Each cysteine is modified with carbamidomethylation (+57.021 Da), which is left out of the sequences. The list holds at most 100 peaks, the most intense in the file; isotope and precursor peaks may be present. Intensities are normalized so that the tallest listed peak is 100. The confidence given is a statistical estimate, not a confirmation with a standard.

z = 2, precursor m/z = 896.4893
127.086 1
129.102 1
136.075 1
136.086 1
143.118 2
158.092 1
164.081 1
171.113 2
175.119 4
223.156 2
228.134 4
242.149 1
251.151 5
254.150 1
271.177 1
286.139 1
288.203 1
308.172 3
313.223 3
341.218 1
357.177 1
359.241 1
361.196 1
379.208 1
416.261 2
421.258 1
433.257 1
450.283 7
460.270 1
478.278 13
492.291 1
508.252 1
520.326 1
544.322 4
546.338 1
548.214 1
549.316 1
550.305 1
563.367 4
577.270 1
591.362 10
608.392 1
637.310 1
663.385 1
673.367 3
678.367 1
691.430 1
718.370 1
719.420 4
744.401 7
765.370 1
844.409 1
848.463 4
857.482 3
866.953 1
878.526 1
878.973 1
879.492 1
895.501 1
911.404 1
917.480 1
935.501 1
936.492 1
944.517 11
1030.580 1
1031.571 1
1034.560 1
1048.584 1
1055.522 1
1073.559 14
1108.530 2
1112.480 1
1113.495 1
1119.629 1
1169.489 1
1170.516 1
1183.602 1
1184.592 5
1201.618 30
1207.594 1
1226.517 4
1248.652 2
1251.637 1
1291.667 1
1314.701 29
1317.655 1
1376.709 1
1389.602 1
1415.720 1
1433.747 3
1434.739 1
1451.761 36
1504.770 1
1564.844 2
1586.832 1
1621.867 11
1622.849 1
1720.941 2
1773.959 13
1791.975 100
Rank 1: AVGLHLQESIAEQGALR
Reliability: 99%
Other possibilities: nothing close
Molecular formula: C77H130N24O25; Precursor mass error: +0.1 ppm; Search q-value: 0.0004; Observed mass: 1790.964 Da
Assignments:
175.119: y1
288.203: y2
359.241: y3
416.261: y4
544.322: y5
673.367: y6
744.401: y7
857.482: y8
944.517: y9
1073.559: y10
1201.618: y11
1314.701: y12
1451.761: y13
1564.844: y14
1621.867: y15
1720.941: y16
171.113: b2
228.134: b3
341.218: b4
478.278: b5
591.362: b6
719.420: b7
848.463: b8
935.501: b9
1048.584: b10
1248.652: b12
1376.709: b13
1433.747: b14
1504.770: b15
158.092: y1-NH3
271.177: y2-NH3
1183.602: y11-H2O
1184.592: y11-NH3
460.270: b5-H2O
917.480: b9-H2O
1415.720: b14-H2O
143.118: a2
313.223: a4
450.283: a5
563.367: a6
691.430: a7
1791.975: precursor
223.156: internal LH-CO
242.149: internal LQ
251.151: internal LH
308.172: internal GLH
379.208: internal HLQ
421.258: internal GLHL
492.291: internal LHLQ
508.252: internal HLQE
936.492: b9 isotope
1434.739: b14 isotope
1622.849: y15 isotope

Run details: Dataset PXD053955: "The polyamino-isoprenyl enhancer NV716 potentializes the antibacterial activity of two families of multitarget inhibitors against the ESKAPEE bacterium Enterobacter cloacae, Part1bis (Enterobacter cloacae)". Species sampled: Enterobacter cloacae. Sample conditions: strain: ATCC 23355; material: cell lysate; extract: streptavidin enrichment of click-labelled proteins. Proteins were digested with trypsin. Spectra from Q Exactive Plus. Multiply charged fragments may be listed at their singly charged m/z, since the data were charge-deconvoluted.